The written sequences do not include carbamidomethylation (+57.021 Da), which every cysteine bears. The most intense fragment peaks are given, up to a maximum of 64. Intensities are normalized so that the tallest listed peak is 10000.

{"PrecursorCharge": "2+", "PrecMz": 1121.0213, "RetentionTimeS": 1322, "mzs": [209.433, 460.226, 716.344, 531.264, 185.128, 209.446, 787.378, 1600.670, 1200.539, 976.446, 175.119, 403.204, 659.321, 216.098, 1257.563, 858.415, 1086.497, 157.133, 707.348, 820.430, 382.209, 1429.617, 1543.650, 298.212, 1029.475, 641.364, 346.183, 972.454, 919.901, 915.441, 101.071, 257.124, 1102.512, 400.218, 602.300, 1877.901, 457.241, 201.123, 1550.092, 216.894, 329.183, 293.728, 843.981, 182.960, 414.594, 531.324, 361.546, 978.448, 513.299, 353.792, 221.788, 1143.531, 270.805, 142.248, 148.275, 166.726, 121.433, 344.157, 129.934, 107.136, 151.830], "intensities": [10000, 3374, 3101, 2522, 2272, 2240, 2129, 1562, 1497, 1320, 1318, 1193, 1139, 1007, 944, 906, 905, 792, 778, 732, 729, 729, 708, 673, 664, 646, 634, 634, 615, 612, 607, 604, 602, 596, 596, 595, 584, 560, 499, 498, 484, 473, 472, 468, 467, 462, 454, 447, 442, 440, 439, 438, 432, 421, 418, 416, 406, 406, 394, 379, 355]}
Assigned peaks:
m/z 101.071: imm(Q)
m/z 157.133: a2
m/z 175.119: y1
m/z 185.128: b2
m/z 201.123: int. LS
m/z 216.098: int. SQ
m/z 257.124: int. QQ
m/z 298.212: b3
m/z 329.183: int. LSQ
m/z 344.157: int. SQQ
m/z 346.183: y3
m/z 400.218: int. ALSQ
m/z 403.204: y4
m/z 457.241: int. LSQQ
m/z 460.226: y5
m/z 513.299: b5
m/z 531.264: y6
m/z 602.300: y7
m/z 641.364: b6
m/z 659.321: y8
m/z 716.344: y9
m/z 787.378: y10
m/z 858.415: y11
m/z 915.441: y12
m/z 919.901: y25-H2O++
m/z 972.454: y13
m/z 1029.475: y14
m/z 1086.497: y15
m/z 1143.531: y16
m/z 1200.539: y17
m/z 1257.563: y18
m/z 1429.617: y20
m/z 1543.650: y22
m/z 1600.670: y23
Rank 1: IALSQQGGGGDGGGGGGGAAGGAAGGGNR
Probability correct: 0.90
Next best: none in contention
Mods: none | Precursor error: +0.1 ppm | Backbone bonds with an ion: 23 of 28 | Order taken from the database: I1-A2, S4-Q5, G10-D11, G27-N28

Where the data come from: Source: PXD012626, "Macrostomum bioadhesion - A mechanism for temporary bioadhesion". Species sampled: Macrostomum lignano. Experimental condition: strain: DV1. Proteins were cut into peptides with trypsin. Acquisition: HCD on Q Exactive.